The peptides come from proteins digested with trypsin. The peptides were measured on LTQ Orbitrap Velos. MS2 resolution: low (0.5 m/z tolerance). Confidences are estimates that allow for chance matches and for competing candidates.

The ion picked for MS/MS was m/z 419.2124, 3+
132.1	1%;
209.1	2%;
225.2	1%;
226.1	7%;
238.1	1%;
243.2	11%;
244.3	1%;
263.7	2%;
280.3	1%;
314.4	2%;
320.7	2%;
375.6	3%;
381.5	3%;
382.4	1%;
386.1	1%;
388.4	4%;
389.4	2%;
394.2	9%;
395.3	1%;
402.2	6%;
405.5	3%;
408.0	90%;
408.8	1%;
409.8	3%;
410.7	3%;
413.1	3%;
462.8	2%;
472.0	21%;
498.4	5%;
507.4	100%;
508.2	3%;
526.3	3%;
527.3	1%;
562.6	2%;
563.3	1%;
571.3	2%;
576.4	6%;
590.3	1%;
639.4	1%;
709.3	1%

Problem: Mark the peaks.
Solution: 526.3 y4; 472.0 y8^2; 507.4 y9^2; 381.5 y10^3; 243.2 b2; 498.4 y9-18^2; 226.1 b2-17; 527.3 y4 isotope

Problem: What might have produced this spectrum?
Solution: NQADGMIHTIR - 0.99

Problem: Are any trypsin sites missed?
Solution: None were missed.

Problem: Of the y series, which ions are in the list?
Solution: y4, y8, y9 and y10.

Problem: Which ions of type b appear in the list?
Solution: b2.